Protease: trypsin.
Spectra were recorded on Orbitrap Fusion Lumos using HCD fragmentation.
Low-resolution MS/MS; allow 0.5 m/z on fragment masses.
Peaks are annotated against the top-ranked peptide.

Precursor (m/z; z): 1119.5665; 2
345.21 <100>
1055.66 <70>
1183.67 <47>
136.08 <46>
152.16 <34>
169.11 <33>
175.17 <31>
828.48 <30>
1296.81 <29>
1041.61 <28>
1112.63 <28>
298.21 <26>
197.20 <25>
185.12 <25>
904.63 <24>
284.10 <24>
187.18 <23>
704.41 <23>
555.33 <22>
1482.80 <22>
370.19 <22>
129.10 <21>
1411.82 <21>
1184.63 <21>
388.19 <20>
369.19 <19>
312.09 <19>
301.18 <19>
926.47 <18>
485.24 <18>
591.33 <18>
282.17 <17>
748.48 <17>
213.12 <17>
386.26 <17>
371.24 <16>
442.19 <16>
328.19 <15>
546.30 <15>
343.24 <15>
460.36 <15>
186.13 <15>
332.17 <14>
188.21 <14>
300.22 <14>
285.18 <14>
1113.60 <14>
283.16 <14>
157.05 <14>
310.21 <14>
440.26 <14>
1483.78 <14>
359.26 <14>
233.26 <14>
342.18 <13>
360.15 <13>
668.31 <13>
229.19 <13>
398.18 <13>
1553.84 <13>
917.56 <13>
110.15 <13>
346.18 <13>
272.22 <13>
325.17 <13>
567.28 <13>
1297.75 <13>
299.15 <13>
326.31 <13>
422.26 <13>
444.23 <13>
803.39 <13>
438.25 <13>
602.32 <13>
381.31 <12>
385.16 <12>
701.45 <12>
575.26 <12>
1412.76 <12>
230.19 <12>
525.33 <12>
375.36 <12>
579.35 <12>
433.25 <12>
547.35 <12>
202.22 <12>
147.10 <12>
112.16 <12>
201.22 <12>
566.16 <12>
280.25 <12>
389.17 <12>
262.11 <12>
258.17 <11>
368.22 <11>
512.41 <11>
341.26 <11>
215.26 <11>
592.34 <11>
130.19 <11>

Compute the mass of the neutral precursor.
With 1.00728 as the proton mass, (m/z − 1.00728) × 2 = 2237.118 Da.

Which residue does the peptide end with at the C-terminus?
R, arginine.

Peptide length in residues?
Residues: 22.

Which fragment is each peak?
175.17 (y1 +R), 345.21 (y3 +GL), 460.36 (y4 +D), 591.33 (y5 +M), 704.41 (y6 +I), 803.39 (y7 +V), 904.63 (y8 +T), 1041.61 (y9 +H), 1112.63 (y10 +A), 1183.67 (y11 +A), 1296.81 (y12 +I), 1411.82 (y13 +D), 1482.80 (y14 +A), 1553.84 (y15 +A), 187.18 (b2 +AD), 301.18 (b3 +N), 388.19 (b4 +S), 485.24 (b5 +P), 1055.66 (b11), 169.11 (b2-H2O), 284.10 (b3-NH3), 370.19 (b4-H2O), 567.28 (b6-NH3), 668.31 (b7-NH3), 110.15 (imm(H)), 1113.60 (y10 isotope), 1184.63 (y11 isotope), 1297.75 (y12 isotope), 1412.76 (y13 isotope), 1483.78 (y14 isotope)

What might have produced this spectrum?
1. ADNSPVTAADIAAHTVIMDGLR (0.99)

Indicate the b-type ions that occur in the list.
b2, b3, b4, b5 and b11.

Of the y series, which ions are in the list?
y1, y3, y4, y5, y6, y7, y8, y9, y10, y11, y12, y13, y14 and y15.